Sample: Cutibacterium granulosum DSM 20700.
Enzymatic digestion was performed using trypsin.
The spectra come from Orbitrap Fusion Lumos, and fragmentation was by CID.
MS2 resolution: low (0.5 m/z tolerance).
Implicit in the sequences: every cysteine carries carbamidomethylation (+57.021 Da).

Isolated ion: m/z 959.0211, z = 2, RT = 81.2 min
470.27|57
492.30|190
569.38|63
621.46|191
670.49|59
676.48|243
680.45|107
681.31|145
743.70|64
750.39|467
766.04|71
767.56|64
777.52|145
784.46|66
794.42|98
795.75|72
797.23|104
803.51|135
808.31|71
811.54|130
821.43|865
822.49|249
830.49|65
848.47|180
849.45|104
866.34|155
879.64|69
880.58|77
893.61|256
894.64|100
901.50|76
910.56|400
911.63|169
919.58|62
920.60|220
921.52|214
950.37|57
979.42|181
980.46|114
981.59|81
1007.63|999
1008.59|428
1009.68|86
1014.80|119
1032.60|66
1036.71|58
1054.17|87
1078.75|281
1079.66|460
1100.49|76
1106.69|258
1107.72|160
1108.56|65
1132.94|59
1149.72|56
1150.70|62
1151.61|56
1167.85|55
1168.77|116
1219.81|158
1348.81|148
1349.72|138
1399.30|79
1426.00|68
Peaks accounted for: b4 at 470.27 | y4 at 492.30 | b5 at 569.38 | y5 at 621.46 | a6 at 670.49 | b6-H2O at 680.45 | b6-NH3 at 681.31 | y6 at 750.39 | b7-NH3 at 794.42 | y7-H2O at 803.51 | b7 at 811.54 | y7 at 821.43 | y7 M+1 at 822.49 | b8-NH3 at 893.61 | b8-NH3 M+1 at 894.64 | b8 at 910.56 | b8 M+1 at 911.63 | y8 at 920.60 | y9 at 1007.63 | y9 M+1 at 1008.59 | b10-H2O at 1078.75 | b10-NH3 at 1079.66 | y10 at 1106.69 | y10 M+1 at 1107.72 | b11-H2O at 1149.72 | b11-NH3 at 1150.70 | b11-NH3 M+1 at 1151.61 | b11 at 1167.85 | y11 at 1219.81 | y12 at 1348.81 | y12 M+1 at 1349.72
Assignment: LENLVELVSVAEEFVAR, probability 99%
PTMs: none
Calculated monoisotopic mass: 1916.0255 Da
Precursor mass error: +1.1 ppm
Measured neutral mass: 1916.028 Da
Order taken from the database: L1-L4, F14-R17